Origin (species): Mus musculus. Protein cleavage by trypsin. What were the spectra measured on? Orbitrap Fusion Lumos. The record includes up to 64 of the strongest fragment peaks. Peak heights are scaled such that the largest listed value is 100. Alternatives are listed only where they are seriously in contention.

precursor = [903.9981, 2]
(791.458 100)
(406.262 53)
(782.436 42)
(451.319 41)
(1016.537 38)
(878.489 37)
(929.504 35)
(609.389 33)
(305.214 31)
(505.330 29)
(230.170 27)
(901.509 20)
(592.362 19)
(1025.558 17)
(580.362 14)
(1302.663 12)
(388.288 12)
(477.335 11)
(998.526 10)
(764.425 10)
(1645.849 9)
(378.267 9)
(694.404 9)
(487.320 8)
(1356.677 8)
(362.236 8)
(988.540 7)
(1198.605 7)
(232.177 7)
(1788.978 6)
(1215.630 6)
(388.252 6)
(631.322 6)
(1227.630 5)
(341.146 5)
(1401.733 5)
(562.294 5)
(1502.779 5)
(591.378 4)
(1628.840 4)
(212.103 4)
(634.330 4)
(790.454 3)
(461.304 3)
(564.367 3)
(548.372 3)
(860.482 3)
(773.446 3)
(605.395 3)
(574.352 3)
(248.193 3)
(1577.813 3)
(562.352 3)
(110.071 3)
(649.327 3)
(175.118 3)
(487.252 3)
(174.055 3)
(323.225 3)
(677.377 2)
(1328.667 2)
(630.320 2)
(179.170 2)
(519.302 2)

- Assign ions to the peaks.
  y1 = 451.319 | y2 = 580.362 | y3 = 694.404 | y4 = 791.458 | y5 = 878.489 | y6 = 1025.558 | y7 = 1215.630 | y8 = 1302.663 | y9 = 1401.733 | b1 = 406.262 | b2 = 505.330 | b3 = 592.362 | b4 = 782.436 | b5 = 929.504 | b6 = 1016.537 | b8 = 1227.630 | b9 = 1356.677 | y2-H2O = 562.352 | y3-NH3 = 677.377 | y4-H2O = 773.446 | y5-H2O = 860.482 | y7-NH3 = 1198.605 | b2-H2O = 487.320 | b3-H2O = 574.352 | b4-H2O = 764.425 | b6-H2O = 998.526 | a1 = 378.267 | a2 = 477.335 | a3 = 564.367 | a5 = 901.509 | a6 = 988.540 | internal-PN = 212.103 | internal-PNE = 341.146 | intact tag = 305.214

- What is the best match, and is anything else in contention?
  (tmtpro)-TVSW(kyn)FSPNEK(tmtpro) - probable, 90%

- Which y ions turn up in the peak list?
  y1, y2, y3, y4, y5, y6, y7, y8 and y9.

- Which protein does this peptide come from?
  Leukocyte surface antigen CD47 (Cd47, Q61735), residues 131 to 140.

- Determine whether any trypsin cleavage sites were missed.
  No site was missed.

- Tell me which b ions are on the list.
  b1, b2, b3, b4, b5, b6, b8 and b9.